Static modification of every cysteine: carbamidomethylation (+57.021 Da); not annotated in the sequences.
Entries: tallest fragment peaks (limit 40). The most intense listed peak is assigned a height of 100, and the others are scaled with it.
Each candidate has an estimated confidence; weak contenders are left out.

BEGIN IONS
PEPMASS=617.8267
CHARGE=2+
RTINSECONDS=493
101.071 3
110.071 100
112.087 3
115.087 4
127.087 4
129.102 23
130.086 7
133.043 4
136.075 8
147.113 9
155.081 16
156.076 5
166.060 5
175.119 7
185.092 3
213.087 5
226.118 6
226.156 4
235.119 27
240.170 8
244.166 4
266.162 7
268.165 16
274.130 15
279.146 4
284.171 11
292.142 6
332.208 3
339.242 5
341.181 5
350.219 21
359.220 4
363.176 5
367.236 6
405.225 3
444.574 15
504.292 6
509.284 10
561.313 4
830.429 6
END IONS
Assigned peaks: {"101.071": "imm. Q", "110.071": "imm. H", "127.087": "int PG-CO", "129.102": "y1-H2O", "130.086": "y1-NH3", "147.113": "y1", "155.081": "int PG", "185.092": "int PS", "226.118": "int PQ", "235.119": "b2", "266.162": "y2-H2O", "268.165": "int PGL", "274.130": "b3-H2O", "284.171": "y2", "292.142": "b3", "363.176": "int HPQ", "405.225": "b4", "509.284": "y4", "830.429": "y7"}
Possible peptides:
  HPGLPSHPQHK - very high
PTMs: none; Formula: C55H83N19O14; Calculated monoisotopic mass: 1233.6367 Da; Bonds covered: 6 of 10; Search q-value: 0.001; From protein: Cystathionine gamma-lyase (CSKR_101598, A0A8T1M4K3); Residues: 305-315; Organism: Clonorchis sinensis; Precursor neutral mass: 1233.639 Da; Termini: one end was not made by the enzyme

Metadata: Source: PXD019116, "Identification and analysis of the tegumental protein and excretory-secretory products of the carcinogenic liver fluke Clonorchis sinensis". The study's record names Rattus norvegicus and Clonorchis sinensis. Sample details: time: adult stage. The digestion used trypsin. Tandem mass spectra were obtained on LTQ Orbitrap Elite.